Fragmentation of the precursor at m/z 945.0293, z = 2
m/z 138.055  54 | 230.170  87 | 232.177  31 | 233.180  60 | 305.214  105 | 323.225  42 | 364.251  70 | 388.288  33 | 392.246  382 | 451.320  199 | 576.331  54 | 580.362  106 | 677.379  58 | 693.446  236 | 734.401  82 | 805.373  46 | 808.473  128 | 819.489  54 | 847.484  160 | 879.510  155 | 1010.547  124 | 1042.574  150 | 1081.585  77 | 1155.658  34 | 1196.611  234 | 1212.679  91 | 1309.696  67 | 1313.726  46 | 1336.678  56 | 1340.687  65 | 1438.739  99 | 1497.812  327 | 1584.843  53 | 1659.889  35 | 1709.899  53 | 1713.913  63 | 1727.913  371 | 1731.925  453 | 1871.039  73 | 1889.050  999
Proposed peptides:
* (+304.21)-SPSTGLYAN(+0.98)LEK(+304.21) (confident)
Mods: a TMTpro tag on the N-terminus, deamidation on N9 and a TMTpro tag on K12 | Share of listed intensity explained: 72% | Bonds covered: 10 of 11 | Protein: NAD-dependent protein deacetylase sirtuin-2 (Sirt2, Q5RJQ4) | Protein positions: 61-72 | Taxon: Rattus norvegicus | Precursor neutral mass: 1888.044 Da
Ions assigned:
whole tag: 305.214
a1: 364.251
b1: 392.246
y1: 451.320
b3: 576.331
y2: 580.362
b4: 677.379
y3: 693.446
b5: 734.401
y4: 808.473
a6: 819.489
b6: 847.484
y5: 879.510
b7: 1010.547
y6: 1042.574
b8: 1081.585
y7: 1155.658
b9: 1196.611
y8: 1212.679
b10: 1309.696
y9: 1313.726
b11: 1438.739
y11: 1497.812
p: 1889.050

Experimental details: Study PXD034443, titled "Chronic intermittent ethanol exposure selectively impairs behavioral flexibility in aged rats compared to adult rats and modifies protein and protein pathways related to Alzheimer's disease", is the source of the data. Species of origin: Rattus norvegicus. Conditions of this sample: material: hippocampus; time: aged (70 weeks old at start); tmt mix: ethanol gavage and water gavage rats; fraction: 24. Protease: trypsin. The measurements were made on Q Exactive HF.